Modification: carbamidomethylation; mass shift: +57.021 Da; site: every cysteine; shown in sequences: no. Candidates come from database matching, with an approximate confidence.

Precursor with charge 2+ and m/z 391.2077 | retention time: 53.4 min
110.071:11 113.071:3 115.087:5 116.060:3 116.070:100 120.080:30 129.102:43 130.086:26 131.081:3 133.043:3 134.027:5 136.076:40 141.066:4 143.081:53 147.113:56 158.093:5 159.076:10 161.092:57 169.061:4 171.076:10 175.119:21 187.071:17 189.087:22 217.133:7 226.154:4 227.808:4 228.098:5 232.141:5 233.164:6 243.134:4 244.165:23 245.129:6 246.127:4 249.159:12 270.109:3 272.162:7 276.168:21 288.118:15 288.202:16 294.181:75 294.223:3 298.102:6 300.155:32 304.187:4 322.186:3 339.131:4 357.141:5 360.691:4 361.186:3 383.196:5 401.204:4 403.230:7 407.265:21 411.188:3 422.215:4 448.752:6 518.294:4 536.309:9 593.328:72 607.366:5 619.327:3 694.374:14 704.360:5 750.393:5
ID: STGEIFK
Confidence in the match: 99%
Chemical formula: C35H56N8O12; Precursor error: -1.2 ppm; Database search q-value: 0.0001; Protein's organism: Mus musculus; Neutral mass: 780.401 Da; Order taken from the database: none
Fragment ions:
120.080 → imm(F)
129.102 → y1-H2O
130.086 → y1-NH3
131.081 → int(TG-CO)
141.066 → int(TG-H2O)
147.113 → y1
159.076 → int(TG)
161.092 → a2
169.061 → int(GE-H2O)
171.076 → b2-H2O
187.071 → int(GE)
189.087 → b2
228.098 → b3-H2O
243.134 → int(EI)
270.109 → int(TGE-H2O)
276.168 → y2-H2O
288.118 → int(TGE)
294.181 → y2
300.155 → int(GEI)
357.141 → b4-H2O
401.204 → int(TGEI)
407.265 → y3
518.294 → y4-H2O
536.309 → y4
593.328 → y5
694.374 → y6

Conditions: Organism(s): Mus musculus. Digested with trypsin. Spectra were acquired by HCD fragmentation; the instrument was Orbitrap Exploris 480.